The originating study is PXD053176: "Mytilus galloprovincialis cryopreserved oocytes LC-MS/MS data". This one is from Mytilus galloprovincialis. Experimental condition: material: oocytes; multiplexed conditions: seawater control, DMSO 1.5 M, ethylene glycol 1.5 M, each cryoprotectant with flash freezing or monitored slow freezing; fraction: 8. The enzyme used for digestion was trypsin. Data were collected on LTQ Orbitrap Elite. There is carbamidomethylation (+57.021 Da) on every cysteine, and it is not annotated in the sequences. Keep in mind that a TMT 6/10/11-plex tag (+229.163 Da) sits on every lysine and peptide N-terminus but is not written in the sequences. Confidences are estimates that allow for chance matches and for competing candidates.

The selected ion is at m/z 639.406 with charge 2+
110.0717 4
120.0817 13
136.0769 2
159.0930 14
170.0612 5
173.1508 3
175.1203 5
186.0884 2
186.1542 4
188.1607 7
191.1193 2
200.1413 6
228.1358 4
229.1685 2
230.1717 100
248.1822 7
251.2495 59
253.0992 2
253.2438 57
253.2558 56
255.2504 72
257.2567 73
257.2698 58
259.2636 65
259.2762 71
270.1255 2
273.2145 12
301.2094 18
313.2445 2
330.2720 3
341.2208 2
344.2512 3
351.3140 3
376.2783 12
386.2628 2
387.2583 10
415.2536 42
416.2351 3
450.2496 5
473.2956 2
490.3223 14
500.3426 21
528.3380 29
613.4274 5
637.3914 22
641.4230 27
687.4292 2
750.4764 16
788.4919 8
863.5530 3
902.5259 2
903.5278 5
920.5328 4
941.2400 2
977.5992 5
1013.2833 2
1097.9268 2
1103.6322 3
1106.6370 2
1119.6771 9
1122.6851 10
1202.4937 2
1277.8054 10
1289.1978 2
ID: ANILFNK
Certainty: 99%
Mods: only the fixed ones
Calculated monoisotopic mass: 1276.7909 Da
Cleavages seen: 6 of 6
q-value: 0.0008
Protein match: Vitellogenin domain-containing protein (MGAL_10B060088, A0A8B6F476)
Location: 2794-2800
Species: Mytilus galloprovincialis
Precursor neutral mass: 1276.797 Da
Assignments:
110.0717 4 none
120.0817 13 immonium F
136.0769 2 none
159.0930 14 none
170.0612 5 none
173.1508 3 none
175.1203 5 none
186.0884 2 none
186.1542 4 none
188.1607 7 none
191.1193 2 none
200.1413 6 none
228.1358 4 none
229.1685 2 none
230.1717 100 cleaved tag
248.1822 7 none
251.2495 59 none
253.0992 2 none
253.2438 57 none
253.2558 56 none
255.2504 72 none
257.2567 73 none
257.2698 58 none
259.2636 65 none
259.2762 71 none
270.1255 2 none
273.2145 12 a1
301.2094 18 b1
313.2445 2 none
330.2720 3 none
341.2208 2 int NIL
344.2512 3 none
351.3140 3 none
376.2783 12 y1
386.2628 2 none
387.2583 10 a2
415.2536 42 b2
416.2351 3 none
450.2496 5 none
473.2956 2 y2-17
490.3223 14 y2
500.3426 21 a3
528.3380 29 b3
613.4274 5 a4
637.3914 22 y3
641.4230 27 b4
687.4292 2 none
750.4764 16 y4
788.4919 8 b5
863.5530 3 y5
902.5259 2 none
903.5278 5 none
920.5328 4 none
941.2400 2 none
977.5992 5 y6
1013.2833 2 none
1097.9268 2 none
1103.6322 3 none
1106.6370 2 none
1119.6771 9 none
1122.6851 10 none
1202.4937 2 none
1277.8054 10 p
1289.1978 2 none